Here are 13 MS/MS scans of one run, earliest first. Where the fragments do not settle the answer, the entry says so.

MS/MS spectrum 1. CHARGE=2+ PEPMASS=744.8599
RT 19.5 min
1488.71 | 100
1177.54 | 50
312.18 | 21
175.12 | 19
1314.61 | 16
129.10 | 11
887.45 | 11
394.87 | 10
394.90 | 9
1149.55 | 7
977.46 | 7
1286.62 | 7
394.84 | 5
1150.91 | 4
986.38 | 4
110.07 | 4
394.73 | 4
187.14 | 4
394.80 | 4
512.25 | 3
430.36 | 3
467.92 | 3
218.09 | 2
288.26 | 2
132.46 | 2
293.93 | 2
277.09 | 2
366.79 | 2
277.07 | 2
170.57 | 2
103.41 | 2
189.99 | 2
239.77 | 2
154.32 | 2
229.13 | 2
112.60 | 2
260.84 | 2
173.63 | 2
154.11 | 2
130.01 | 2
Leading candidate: no peptide assigned
Neutral mass: 1487.705 Da

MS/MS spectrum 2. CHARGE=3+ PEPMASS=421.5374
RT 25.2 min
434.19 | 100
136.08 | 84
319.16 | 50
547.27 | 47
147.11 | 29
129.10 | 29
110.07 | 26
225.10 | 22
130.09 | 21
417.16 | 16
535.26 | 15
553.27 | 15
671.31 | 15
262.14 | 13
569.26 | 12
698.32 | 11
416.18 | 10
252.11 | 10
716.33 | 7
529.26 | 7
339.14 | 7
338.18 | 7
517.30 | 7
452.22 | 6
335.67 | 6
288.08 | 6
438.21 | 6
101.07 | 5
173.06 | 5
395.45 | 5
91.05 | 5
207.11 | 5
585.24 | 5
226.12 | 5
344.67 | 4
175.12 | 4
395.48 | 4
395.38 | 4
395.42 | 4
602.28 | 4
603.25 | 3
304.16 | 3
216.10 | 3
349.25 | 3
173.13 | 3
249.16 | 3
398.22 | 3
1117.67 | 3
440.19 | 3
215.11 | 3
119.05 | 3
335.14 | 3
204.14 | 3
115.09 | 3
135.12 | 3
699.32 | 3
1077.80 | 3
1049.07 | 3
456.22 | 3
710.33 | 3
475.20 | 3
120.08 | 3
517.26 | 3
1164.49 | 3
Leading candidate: LSHNTYLN(deam)GDK, firm
Explained intensity: 78% | Bonds covered: 8 of 10 | Neutral mass: 1261.590 Da
Explained peaks: 147.11 -> y1, 262.14 -> y2, 319.16 -> y3, 434.19 -> y4, 547.27 -> y5, 710.33 -> y6, 338.18 -> b3, 452.22 -> b4, 553.27 -> b5, 716.33 -> b6, 129.10 -> y1-H2O, 130.09 -> y1-NH3, 416.18 -> y4-H2O, 417.16 -> y4-NH3, 529.26 -> y5-H2O, 535.26 -> b5-H2O, 698.32 -> b6-H2O, 173.13 -> a2, 173.06 -> int. N(deam)G, 216.10 -> int. NT, 225.10 -> int. SH, 252.11 -> int. HN, 288.08 -> int. N(deam)GD, 339.14 -> int. SHN, 440.19 -> int. SHNT, 110.07 -> immonium H, 136.08 -> immonium Y

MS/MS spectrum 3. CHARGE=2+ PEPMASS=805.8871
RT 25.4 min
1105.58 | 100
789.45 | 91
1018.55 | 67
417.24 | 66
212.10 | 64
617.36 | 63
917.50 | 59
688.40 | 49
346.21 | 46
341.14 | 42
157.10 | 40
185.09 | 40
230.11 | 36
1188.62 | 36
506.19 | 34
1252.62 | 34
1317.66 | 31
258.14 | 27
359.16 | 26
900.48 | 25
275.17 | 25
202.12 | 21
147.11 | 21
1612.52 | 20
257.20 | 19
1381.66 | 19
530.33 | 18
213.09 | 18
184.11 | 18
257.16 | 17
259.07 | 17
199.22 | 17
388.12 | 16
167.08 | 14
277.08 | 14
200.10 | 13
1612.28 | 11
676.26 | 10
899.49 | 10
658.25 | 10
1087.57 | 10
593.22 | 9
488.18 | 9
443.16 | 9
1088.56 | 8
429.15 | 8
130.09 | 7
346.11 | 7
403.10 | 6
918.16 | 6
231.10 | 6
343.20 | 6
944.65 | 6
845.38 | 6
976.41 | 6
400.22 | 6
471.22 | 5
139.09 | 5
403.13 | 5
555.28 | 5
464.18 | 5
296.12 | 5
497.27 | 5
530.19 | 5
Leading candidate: (cam)-ATEM(ox)STQTASLAAQK, tentative
Neutral mass: 1609.760 Da
Explained peaks: 147.11 -> y1, 275.17 -> y2, 346.21 -> y3, 417.24 -> y4, 530.33 -> y5, 617.36 -> y6, 688.40 -> y7, 789.45 -> y8, 917.50 -> y9, 1018.55 -> y10, 1105.58 -> y11, 1252.62 -> y12, 1381.66 -> y13, 230.11 -> b2, 359.16 -> b3, 506.19 -> b4, 593.22 -> b5, 130.09 -> y1-NH3, 257.16 -> y2-H2O, 258.14 -> y2-NH3, 400.22 -> y4-NH3, 899.49 -> y9-H2O, 900.48 -> y9-NH3, 1087.57 -> y11-H2O, 1088.56 -> y11-NH3, 1188.62 -> y12-CH4SO, 1317.66 -> y13-CH4SO, 212.10 -> b2-H2O, 341.14 -> b3-H2O, 488.18 -> b4-H2O, 676.26 -> b6-H2O, 976.41 -> b9-H2O, 202.12 -> a2, 200.10 -> int. AQ, 213.09 -> int. TE-H2O, 231.10 -> int. TE, 259.07 -> int. EM(ox)-H2O, 277.08 -> int. EM(ox), 343.20 -> int. ASLA, 464.18 -> int. M(ox)STQ

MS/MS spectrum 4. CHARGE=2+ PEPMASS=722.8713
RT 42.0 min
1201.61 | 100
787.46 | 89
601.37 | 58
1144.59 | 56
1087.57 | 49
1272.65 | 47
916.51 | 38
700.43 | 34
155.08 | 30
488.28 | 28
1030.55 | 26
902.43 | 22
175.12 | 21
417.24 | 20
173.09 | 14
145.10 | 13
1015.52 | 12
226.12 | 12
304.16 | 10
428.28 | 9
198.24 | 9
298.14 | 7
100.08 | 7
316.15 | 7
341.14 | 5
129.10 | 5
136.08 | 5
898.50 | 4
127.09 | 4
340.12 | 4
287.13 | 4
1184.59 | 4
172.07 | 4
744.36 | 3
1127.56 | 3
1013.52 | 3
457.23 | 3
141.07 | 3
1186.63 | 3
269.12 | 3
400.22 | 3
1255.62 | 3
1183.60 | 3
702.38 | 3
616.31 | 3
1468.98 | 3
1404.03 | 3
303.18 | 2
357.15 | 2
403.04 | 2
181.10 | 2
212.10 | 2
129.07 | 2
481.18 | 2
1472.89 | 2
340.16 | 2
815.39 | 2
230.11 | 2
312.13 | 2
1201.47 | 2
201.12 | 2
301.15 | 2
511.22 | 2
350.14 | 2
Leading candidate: LDSLISAQSPEQR as its M+1 isotope, fair
Neutral mass: 1443.728 Da (M+1 peak)
Explained peaks: 175.12 -> y1, 303.18 -> y2, 616.31 -> y5, 744.36 -> y6, 815.39 -> y7, 902.43 -> y8, 1015.52 -> y9, 316.15 -> b3, 298.14 -> b3-H2O, 201.12 -> a2

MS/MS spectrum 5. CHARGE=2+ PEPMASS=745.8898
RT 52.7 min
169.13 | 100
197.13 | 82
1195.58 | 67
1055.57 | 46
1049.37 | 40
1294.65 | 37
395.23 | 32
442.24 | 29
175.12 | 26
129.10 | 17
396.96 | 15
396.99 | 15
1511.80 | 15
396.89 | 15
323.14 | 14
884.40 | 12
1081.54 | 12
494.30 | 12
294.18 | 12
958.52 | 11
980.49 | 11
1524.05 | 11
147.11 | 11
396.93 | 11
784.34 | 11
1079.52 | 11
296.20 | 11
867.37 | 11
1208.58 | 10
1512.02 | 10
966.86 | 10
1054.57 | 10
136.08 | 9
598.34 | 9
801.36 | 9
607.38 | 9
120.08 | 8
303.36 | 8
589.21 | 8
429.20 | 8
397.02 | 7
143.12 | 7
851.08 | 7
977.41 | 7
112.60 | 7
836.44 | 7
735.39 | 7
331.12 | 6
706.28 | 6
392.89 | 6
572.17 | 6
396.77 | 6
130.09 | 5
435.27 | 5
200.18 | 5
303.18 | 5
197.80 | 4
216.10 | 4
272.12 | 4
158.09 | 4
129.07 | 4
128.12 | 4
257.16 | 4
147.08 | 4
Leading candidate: PVVNTDEEIVTFK, firm
Explained intensity: 50% | Bonds covered: 9 of 12 | Neutral mass: 1489.765 Da
Explained peaks: 147.11 -> y1, 294.18 -> y2, 395.23 -> y3, 494.30 -> y4, 607.38 -> y5, 980.49 -> y8, 1081.54 -> y9, 1195.58 -> y10, 1294.65 -> y11, 197.13 -> b2, 296.20 -> b3, 884.40 -> b8, 129.10 -> y1-H2O, 130.09 -> y1-NH3, 867.37 -> b8-NH3, 1079.52 -> b10-NH3, 169.13 -> a2, 216.10 -> int. NT, 331.12 -> int. NTD, 120.08 -> immonium F

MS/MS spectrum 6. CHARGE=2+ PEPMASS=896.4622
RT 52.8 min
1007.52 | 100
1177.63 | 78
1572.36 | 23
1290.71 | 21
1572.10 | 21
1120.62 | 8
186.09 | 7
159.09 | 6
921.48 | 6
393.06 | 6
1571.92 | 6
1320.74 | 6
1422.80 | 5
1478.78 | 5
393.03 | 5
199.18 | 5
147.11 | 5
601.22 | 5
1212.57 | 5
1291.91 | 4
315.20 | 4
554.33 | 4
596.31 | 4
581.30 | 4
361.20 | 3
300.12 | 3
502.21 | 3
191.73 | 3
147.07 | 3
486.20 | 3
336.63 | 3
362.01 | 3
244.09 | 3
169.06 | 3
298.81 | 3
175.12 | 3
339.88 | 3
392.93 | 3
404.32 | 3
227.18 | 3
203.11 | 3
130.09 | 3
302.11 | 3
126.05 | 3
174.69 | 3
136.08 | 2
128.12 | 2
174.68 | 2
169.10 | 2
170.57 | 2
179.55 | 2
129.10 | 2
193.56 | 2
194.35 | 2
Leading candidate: GQQGMIGLP(ox)GIQGPP(ox)GPR, speculative
Neutral mass: 1790.910 Da
Explained peaks: 175.12 -> y1, 596.31 -> y6, 1007.52 -> y10, 1120.62 -> y11, 1177.63 -> y12, 1290.71 -> y13, 1478.78 -> y15, 186.09 -> b2, 502.21 -> b5, 169.06 -> b2-NH3

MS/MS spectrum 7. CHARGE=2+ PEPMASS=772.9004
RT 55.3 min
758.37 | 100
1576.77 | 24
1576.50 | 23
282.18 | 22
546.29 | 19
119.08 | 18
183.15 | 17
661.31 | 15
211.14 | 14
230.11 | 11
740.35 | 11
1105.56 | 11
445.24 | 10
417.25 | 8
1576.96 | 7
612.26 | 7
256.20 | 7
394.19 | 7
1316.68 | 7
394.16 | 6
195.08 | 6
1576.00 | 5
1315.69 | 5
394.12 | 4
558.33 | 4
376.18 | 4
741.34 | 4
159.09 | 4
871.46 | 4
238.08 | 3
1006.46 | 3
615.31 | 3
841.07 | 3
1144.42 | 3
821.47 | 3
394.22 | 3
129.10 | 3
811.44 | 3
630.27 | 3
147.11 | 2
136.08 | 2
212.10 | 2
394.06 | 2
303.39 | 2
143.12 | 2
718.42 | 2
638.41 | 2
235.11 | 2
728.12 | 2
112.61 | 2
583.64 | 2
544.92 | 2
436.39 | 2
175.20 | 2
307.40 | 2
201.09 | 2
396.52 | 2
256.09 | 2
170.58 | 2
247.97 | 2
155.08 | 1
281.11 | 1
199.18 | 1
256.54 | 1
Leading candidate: TQPLAYLPN(deam)GINDK, firm
Explained intensity: 60% | Bonds covered: 8 of 13 | Neutral mass: 1543.786 Da
Explained peaks: 147.11 -> y1, 376.18 -> y3, 546.29 -> y5, 661.31 -> y6, 758.37 -> y7, 871.46 -> y8, 1105.56 -> y10, 1315.69 -> y12, 230.11 -> b2, 129.10 -> y1-H2O, 740.35 -> y7-H2O, 741.34 -> y7-NH3, 212.10 -> b2-H2O, 183.15 -> int. PL-CO, 211.14 -> int. PL, 235.11 -> int. AY, 282.18 -> int. PLA, 445.24 -> int. PLAY, 558.33 -> int. PLAYL, 612.26 -> int. PN(deam)GIND, 136.08 -> immonium Y, 1316.68 -> y12 13C

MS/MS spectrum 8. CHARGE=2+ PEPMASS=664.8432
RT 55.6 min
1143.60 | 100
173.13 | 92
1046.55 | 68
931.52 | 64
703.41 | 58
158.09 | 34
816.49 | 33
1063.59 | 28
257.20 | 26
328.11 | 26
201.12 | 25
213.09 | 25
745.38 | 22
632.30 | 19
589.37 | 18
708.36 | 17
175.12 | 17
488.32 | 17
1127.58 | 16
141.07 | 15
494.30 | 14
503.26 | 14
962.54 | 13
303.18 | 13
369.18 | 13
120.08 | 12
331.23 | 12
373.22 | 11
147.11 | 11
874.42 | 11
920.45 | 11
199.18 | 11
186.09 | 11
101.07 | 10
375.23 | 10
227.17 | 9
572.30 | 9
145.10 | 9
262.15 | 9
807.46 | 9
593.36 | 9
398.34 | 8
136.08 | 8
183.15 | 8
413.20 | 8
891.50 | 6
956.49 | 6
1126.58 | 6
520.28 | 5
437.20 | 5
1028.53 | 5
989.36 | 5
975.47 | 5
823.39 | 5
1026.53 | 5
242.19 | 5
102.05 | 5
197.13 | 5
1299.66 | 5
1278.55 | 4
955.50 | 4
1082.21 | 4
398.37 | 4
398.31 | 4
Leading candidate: NAPDDLNTLLSR, firm
Explained intensity: 60% | Bonds covered: 10 of 11 | Neutral mass: 1327.672 Da | Specificity: one end was not made by the enzyme
Explained peaks: 175.12 -> y1, 262.15 -> y2, 375.23 -> y3, 488.32 -> y4, 589.37 -> y5, 703.41 -> y6, 816.49 -> y7, 931.52 -> y8, 1046.55 -> y9, 1143.60 -> y10, 572.30 -> y10++, 186.09 -> b2, 1028.53 -> y9-H2O, 1126.58 -> y10-NH3, 158.09 -> a2, 173.13 -> int. LS-CO, 199.18 -> int. LL-CO, 201.12 -> int. LS, 213.09 -> int. PD, 227.17 -> int. LL, 328.11 -> int. PDD

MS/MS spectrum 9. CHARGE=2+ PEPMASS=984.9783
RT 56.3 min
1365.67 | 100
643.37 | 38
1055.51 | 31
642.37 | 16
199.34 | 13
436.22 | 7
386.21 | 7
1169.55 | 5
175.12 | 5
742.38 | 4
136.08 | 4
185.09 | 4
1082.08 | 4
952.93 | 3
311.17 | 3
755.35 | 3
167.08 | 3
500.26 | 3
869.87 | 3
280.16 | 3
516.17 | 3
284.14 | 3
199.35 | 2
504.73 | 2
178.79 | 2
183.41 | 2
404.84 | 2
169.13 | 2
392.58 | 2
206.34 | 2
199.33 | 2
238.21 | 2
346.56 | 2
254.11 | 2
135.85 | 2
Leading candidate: MSSPSLPVNPTDELNPNR as its M+1 isotope, good
Explained intensity: 57% | Bonds covered: 7 of 17 | Neutral mass: 1967.942 Da (M+1 peak)
Explained peaks: 175.12 -> y1, 386.21 -> y3, 500.26 -> y4, 742.38 -> y6, 1055.51 -> y9, 1169.55 -> y10, 1365.67 -> y12, 167.08 -> int. SP-H2O, 185.09 -> int. SP, 311.17 -> int. PVN

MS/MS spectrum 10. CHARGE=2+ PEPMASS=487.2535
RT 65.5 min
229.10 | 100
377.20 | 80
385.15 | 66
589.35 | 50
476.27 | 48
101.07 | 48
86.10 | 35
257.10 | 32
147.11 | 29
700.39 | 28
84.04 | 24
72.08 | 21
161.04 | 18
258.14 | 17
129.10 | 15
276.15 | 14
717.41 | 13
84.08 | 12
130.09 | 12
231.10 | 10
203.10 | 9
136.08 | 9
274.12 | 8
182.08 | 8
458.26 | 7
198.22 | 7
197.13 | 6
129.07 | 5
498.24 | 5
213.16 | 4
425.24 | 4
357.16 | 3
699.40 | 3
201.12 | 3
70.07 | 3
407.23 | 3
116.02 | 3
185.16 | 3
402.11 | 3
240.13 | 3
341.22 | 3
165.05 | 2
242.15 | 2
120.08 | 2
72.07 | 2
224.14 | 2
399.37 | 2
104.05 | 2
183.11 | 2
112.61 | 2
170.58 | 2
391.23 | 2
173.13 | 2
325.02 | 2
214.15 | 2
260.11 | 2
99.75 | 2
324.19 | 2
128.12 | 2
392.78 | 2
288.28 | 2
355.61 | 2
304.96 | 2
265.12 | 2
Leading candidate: no confident match
Neutral mass: 972.492 Da

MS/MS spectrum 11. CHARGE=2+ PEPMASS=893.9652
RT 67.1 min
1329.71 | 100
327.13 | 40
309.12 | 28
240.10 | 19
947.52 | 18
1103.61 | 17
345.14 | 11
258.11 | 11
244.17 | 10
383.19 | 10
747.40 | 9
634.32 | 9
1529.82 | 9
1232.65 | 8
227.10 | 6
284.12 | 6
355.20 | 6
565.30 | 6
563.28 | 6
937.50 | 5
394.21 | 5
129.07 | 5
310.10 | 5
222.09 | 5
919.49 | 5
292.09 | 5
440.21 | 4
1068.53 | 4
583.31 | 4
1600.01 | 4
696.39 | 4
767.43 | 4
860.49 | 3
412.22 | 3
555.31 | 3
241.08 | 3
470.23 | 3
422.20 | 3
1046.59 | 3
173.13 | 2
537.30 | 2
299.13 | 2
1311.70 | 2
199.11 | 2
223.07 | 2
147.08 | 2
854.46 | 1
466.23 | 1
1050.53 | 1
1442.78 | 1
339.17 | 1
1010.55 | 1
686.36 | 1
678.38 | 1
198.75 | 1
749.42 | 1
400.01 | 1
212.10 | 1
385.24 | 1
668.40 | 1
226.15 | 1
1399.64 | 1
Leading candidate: EQSLPEGVSIIASTMPK, firm
Explained intensity: 71% | Bonds covered: 12 of 16 | Neutral mass: 1785.916 Da
Explained peaks: 244.17 -> y2, 563.28 -> y5, 634.32 -> y6, 747.40 -> y7, 860.49 -> y8, 947.52 -> y9, 1046.59 -> y10, 1103.61 -> y11, 1232.65 -> y12, 1329.71 -> y13, 1442.78 -> y14, 1529.82 -> y15, 258.11 -> b2, 345.14 -> b3, 226.15 -> y2-H2O, 240.10 -> b2-H2O, 241.08 -> b2-NH3, 327.13 -> b3-H2O, 440.21 -> b4-H2O, 199.11 -> int. PE-CO, 227.10 -> int. PE, 284.12 -> int. PEG, 383.19 -> int. PEGV, 385.24 -> int. SIIA, 470.23 -> int. PEGVS, 583.31 -> int. PEGVSI

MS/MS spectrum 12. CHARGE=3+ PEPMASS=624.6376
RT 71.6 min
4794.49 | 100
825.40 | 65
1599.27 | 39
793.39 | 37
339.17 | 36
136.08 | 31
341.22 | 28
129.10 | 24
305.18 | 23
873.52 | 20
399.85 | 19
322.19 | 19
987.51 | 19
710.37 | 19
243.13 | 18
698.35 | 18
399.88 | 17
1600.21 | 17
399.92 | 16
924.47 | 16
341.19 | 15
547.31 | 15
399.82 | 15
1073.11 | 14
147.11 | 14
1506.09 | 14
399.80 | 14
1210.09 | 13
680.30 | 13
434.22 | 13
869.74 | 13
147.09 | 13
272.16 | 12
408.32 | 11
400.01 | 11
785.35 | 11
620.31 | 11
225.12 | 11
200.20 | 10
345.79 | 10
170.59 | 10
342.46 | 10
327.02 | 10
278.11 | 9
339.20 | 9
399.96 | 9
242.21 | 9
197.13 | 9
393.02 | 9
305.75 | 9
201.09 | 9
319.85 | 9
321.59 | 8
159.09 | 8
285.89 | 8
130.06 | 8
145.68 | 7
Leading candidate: IEYNVEQAVDYIESAK as its M+1 isotope, fair or IEYN(deam)VEQAVDYIESAK, speculative
The 1 Da shift has two readings: isotope or deamidation.
Neutral mass: 1870.891 Da (M+1 peak)
Explained peaks for the leading candidate: 147.11 -> y1, 305.18 -> y3, 434.22 -> y4, 547.31 -> y5, 710.37 -> y6, 825.40 -> y7, 924.47 -> y8, 243.13 -> b2, 129.10 -> y1-H2O, 225.12 -> b2-H2O, 136.08 -> immonium Y

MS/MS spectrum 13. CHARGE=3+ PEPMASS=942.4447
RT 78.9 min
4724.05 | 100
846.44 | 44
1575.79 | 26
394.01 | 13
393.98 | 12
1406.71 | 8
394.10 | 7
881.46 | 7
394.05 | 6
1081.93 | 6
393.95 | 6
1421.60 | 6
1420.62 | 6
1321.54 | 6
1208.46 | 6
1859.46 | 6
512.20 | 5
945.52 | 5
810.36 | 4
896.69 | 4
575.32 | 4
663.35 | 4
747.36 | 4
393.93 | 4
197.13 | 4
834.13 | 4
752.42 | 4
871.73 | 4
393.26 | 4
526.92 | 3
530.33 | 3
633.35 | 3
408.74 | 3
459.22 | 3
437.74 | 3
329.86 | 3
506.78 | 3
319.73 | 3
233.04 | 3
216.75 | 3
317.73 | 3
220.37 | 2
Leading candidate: LN(-nh3)GEDVC(cam)GQDHLVPLNEAFALSMQGK, speculative
Neutral mass: 2824.312 Da
Explained peaks: 663.35 -> y6, 881.46 -> y8, 512.20 -> b5, 1208.46 -> b11, 1321.54 -> b12, 1420.62 -> b13

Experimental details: The sample was obtained from Schistosoma mansoni. The sample: material: esophageal fragment of adult worm; time: adult, 45 days after mouse infection. The digest was prepared with trypsin. The peptides were measured on Q Exactive HF.